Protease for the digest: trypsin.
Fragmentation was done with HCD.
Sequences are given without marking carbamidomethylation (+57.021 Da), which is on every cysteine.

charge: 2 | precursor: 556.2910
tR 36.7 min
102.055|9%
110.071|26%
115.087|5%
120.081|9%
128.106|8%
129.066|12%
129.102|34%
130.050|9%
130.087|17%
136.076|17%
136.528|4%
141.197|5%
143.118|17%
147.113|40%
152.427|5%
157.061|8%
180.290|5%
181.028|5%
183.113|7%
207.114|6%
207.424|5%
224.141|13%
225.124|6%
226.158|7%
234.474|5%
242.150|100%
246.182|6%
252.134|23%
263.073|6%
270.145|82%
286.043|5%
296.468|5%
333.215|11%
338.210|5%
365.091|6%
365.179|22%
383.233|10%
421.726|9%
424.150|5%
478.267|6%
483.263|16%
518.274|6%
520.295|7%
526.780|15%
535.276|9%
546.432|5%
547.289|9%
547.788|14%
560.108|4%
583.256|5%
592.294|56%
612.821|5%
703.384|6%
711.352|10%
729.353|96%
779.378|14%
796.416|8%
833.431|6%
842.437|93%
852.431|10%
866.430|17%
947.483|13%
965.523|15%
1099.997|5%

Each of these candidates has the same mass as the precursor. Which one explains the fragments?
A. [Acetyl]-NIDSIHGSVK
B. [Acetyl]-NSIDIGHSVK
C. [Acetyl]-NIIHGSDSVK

Option C, [Acetyl]-NIIHGSDSVK.

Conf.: 99%
Peak annotations: 110.071 -> Imm-H, 129.066 -> a1, 129.102 -> y1-H2O, 130.087 -> y1-NH3, 147.113 -> y1, 157.061 -> b1, 242.150 -> a2, 246.182 -> y2, 252.134 -> b2-H2O, 270.145 -> b2, 333.215 -> y3, 365.179 -> y7++, 383.233 -> b3, 421.726 -> y8++, 478.267 -> y9++, 520.295 -> b4, 535.276 -> y5, 547.289 -> precursor-H2O++, 547.788 -> precursor-NH3++, 592.294 -> y6, 711.352 -> y7-H2O, 729.353 -> y7, 779.378 -> b7, 842.437 -> y8